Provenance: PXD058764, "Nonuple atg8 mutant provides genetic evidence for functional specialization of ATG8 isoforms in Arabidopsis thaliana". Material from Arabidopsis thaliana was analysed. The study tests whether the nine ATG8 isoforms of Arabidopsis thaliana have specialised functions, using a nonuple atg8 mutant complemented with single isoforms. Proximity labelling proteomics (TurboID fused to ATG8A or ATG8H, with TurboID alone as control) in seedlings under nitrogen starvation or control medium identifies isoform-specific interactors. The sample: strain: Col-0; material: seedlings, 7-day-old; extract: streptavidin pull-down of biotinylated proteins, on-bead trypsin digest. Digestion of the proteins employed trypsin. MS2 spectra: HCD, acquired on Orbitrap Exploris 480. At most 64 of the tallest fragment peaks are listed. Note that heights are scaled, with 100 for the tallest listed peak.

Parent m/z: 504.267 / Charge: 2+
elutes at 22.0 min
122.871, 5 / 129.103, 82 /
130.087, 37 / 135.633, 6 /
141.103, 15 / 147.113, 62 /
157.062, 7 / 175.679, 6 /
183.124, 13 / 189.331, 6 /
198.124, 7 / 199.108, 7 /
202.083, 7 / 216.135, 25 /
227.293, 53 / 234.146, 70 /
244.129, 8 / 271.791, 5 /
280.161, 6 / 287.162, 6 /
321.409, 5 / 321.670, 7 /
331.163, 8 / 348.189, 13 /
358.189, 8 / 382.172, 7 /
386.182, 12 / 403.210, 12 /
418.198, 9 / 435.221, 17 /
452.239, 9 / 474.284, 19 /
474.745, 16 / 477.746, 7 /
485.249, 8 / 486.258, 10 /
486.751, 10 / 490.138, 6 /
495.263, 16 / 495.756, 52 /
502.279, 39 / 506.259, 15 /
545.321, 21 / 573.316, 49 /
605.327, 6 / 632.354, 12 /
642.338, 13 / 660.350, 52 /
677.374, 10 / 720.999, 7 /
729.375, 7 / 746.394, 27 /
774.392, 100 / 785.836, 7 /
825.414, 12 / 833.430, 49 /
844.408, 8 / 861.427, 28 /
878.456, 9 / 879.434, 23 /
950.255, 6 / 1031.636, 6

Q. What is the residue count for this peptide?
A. A total of 9 residues.

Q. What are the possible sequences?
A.
1. [Delta:H(2)C(2)]-RGYVASNSK [90%]

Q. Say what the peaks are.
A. y_1-H2O+ 129.10 | y_1-NH3+ 130.09 | y_1+ 147.11 | b_1+ 183.12 | internal SN 202.08 | y_2-H2O+ 216.14 | y_2+ 234.15 | b_5++ 287.16 | b_6-H2O++ 321.67 | y_3-NH3+ 331.16 | y_3+ 348.19 | b_3-NH3+ 386.18 | b_3+ 403.21 | y_4-NH3+ 418.20 | y_4+ 435.22 | a_4+ 474.28 | b_4-NH3+ 485.25 | precursor-H2O++ 495.26 | precursor-NH3++ 495.76 | b_4+ 502.28 | y_5+ 506.26 | a_5+ 545.32 | b_5+ 573.32 | y_6+ 605.33 | a_6+ 632.35 | b_6-H2O+ 642.34 | b_6+ 660.35 | a_7+ 746.39 | b_7+ 774.39 | y_8+ 825.41 | a_8+ 833.43 | b_8+ 861.43